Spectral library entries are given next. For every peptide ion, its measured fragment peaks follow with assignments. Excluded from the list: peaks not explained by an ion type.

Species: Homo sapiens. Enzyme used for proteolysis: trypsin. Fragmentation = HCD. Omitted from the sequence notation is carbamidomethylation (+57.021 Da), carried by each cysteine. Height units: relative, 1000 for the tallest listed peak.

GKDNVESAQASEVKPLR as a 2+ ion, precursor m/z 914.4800
mass = 169.0977, i = 55, ann = b2-NH3
mass = 175.1193, i = 366, ann = y1
mass = 186.1233, i = 173, ann = b2
mass = 200.1042, i = 46, ann = internal-AQ
mass = 230.0774, i = 177, ann = internal-DN
mass = 283.1404, i = 81, ann = b3-H2O
mass = 301.1512, i = 158, ann = b3
mass = 329.1453, i = 61, ann = internal-DNV
mass = 385.2565, i = 631, ann = y3
mass = 398.1674, i = 98, ann = b4-NH3
mass = 415.1955, i = 52, ann = b4
mass = 458.1910, i = 53, ann = internal-DNVE
mass = 486.2706, i = 96, ann = a5
mass = 496.2575, i = 46, ann = b5-H2O
mass = 497.2378, i = 165, ann = b5-NH3
mass = 513.3477, i = 277, ann = y4
mass = 514.2629, i = 179, ann = b5
mass = 612.4214, i = 143, ann = y5
mass = 643.3033, i = 157, ann = b6
mass = 730.3398, i = 79, ann = b7
mass = 783.3685, i = 58, ann = b8-H2O
mass = 828.4998, i = 216, ann = y7
mass = 899.5366, i = 401, ann = y8
mass = 905.4800, i = 58, ann = parent-H2O++
mass = 905.9612, i = 62, ann = parent-NH3++
mass = 1010.5820, i = 59, ann = y9-NH3
mass = 1027.5979, i = 408, ann = y9
mass = 1069.5032, i = 60, ann = b11-H2O
mass = 1098.6342, i = 294, ann = y10
mass = 1168.6362, i = 67, ann = y11-NH3
mass = 1185.6603, i = 862, ann = y11
mass = 1296.6937, i = 97, ann = y12-H2O
mass = 1314.7042, i = 1000, ann = y12
mass = 1413.7627, i = 214, ann = y13
mass = 1642.8196, i = 69, ann = y15
Match confidence: 0.99

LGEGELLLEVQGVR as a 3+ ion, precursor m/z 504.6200
mass = 175.1197, i = 386, ann = y1
mass = 187.0718, i = 55, ann = internal-GE
mass = 199.1818, i = 66, ann = internal-LL-CO
mass = 211.1087, i = 39, ann = internal-EV-H2O
mass = 215.1397, i = 141, ann = internal-EL-CO
mass = 227.1761, i = 102, ann = internal-LL
mass = 228.1350, i = 55, ann = internal-VQ
mass = 229.1196, i = 36, ann = internal-EV
mass = 243.1349, i = 335, ann = internal-EL
mass = 274.1882, i = 67, ann = y2
mass = 300.1570, i = 171, ann = b3
mass = 331.2096, i = 899, ann = y3
mass = 339.1689, i = 100, ann = b4-H2O
mass = 356.2211, i = 53, ann = internal-ELL
mass = 413.2420, i = 45, ann = internal-GELL
mass = 441.2602, i = 41, ann = y4-H2O
mass = 442.2460, i = 146, ann = y4-NH3
mass = 459.2690, i = 1000, ann = y4
mass = 468.2086, i = 44, ann = b5-H2O
mass = 486.2224, i = 129, ann = b5
mass = 558.3375, i = 957, ann = y5
mass = 571.3151, i = 118, ann = a6
mass = 581.2981, i = 200, ann = b6-H2O
mass = 599.3062, i = 298, ann = b6
mass = 669.3734, i = 63, ann = y6-H2O
mass = 684.3967, i = 149, ann = a7
mass = 687.3806, i = 846, ann = y6
mass = 694.3799, i = 242, ann = b7-H2O
mass = 712.3906, i = 346, ann = b7
mass = 800.4648, i = 429, ann = y7
mass = 807.4590, i = 38, ann = b8-H2O
mass = 825.4761, i = 110, ann = b8
mass = 913.5537, i = 35, ann = y8
mass = 936.5062, i = 41, ann = b9-H2O
mass = 954.5269, i = 177, ann = b9
Match confidence: 0.98

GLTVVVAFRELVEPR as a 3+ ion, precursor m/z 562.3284
mass = 102.0551, i = 141, ann = E immonium
mass = 120.0809, i = 484, ann = F immonium
mass = 143.1184, i = 444, ann = a2
mass = 171.1135, i = 208, ann = b2
mass = 175.1199, i = 164, ann = y1
mass = 213.1615, i = 159, ann = internal-LV
mass = 254.1510, i = 237, ann = b3-H2O
mass = 272.1751, i = 429, ann = y2
mass = 353.2189, i = 162, ann = b4-H2O
mass = 558.8161, i = 144, ann = y9++
mass = 608.3503, i = 667, ann = y10++
mass = 613.3705, i = 90, ann = y5
mass = 657.8835, i = 1000, ann = y11++
mass = 707.4142, i = 358, ann = b13++
mass = 742.4130, i = 153, ann = y6
mass = 757.9390, i = 738, ann = y13++
Match confidence: 0.99

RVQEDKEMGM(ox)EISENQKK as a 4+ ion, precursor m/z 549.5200
mass = 129.1033, i = 496, ann = y1-H2O
mass = 130.0871, i = 55, ann = y1-NH3
mass = 147.1139, i = 188, ann = y1
mass = 228.1355, i = 113, ann = internal-VQ
mass = 244.1310, i = 47, ann = internal-DK
mass = 275.2104, i = 67, ann = y2
mass = 367.1996, i = 122, ann = y6++
mass = 423.7413, i = 123, ann = y7++
mass = 443.2284, i = 112, ann = b7++
mass = 513.2798, i = 170, ann = b4
mass = 517.3141, i = 138, ann = y4
mass = 533.5229, i = 127, ann = parent-CH4SO++++
mass = 533.7731, i = 181, ann = parent-CH4SO++++ isotope
mass = 537.2584, i = 228, ann = b9++
mass = 545.0180, i = 55, ann = parent-H2O++++
mass = 545.2657, i = 178, ann = parent-NH3++++
mass = 590.2908, i = 54, ann = y10++
mass = 610.7753, i = 64, ann = b10++
mass = 611.2849, i = 191, ann = b5-NH3
mass = 628.3047, i = 191, ann = b5
mass = 646.3627, i = 48, ann = y5
mass = 666.2979, i = 56, ann = b11-H2O++
mass = 675.3007, i = 552, ann = b11++
mass = 716.3606, i = 137, ann = y6-NH3
mass = 720.3328, i = 49, ann = y12++
mass = 720.8315, i = 55, ann = y12++ isotope
mass = 733.3901, i = 1000, ann = y6
mass = 846.4726, i = 124, ann = y7
Match confidence: 0.95
Other candidates: RVQEDKEM(ox)GMEISENQKK	0.05